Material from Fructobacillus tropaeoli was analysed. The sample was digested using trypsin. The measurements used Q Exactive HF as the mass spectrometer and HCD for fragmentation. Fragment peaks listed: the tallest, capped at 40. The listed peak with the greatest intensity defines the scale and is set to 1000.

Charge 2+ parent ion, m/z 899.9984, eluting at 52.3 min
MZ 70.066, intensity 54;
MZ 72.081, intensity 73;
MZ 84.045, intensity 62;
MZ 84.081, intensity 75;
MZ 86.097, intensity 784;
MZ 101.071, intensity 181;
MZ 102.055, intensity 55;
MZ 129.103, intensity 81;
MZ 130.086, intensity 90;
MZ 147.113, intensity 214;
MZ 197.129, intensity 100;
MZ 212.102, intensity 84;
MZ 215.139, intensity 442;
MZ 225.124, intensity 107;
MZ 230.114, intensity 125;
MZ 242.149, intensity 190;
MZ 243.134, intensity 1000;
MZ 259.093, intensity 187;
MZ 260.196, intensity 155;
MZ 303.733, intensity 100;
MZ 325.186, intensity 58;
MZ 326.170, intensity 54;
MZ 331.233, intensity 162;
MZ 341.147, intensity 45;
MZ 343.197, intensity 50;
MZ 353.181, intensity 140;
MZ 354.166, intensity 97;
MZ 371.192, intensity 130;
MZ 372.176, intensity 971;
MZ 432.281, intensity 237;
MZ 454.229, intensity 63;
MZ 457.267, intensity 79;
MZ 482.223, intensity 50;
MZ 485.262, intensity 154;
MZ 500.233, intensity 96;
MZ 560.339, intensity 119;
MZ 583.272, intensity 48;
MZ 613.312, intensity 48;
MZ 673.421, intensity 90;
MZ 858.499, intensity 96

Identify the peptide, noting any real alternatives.
IEELQTQVGQLQTALK
Est. probability: 0.99

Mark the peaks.
* 147.113 = y1
* 260.196 = y2
* 331.233 = y3
* 432.281 = y4
* 560.339 = y5
* 673.421 = y6
* 858.499 = y8
* 243.134 = b2
* 372.176 = b3
* 485.262 = b4
* 613.312 = b5
* 129.103 = y1-H2O
* 130.086 = y1-NH3
* 225.124 = b2-H2O
* 354.166 = b3-H2O
* 215.139 = a2
* 457.267 = a4
* 212.102 = int. QT-H2O
* 230.114 = int. QT
* 242.149 = int. LQ
* 259.093 = int. EE
* 325.186 = int. LQT-H2O
* 343.197 = int. LQT
* 353.181 = int. ELQ-H2O
* 371.192 = int. ELQ
* 500.233 = int. EELQ
* 72.081 = imm V
* 84.045 = imm E-H2O
* 84.081 = imm K-NH3
* 86.097 = imm L/I
* 101.071 = imm Q
* 102.055 = imm E

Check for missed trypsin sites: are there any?
The peptide contains none.

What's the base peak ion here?
The peak at m/z 243.134 is b2: the first 2 residues (IE), charge 1+.

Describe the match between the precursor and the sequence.
m/z (calc) = 899.9991; error = -0.8 ppm.

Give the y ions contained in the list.
y1, y2, y3, y4, y5, y6 and y8.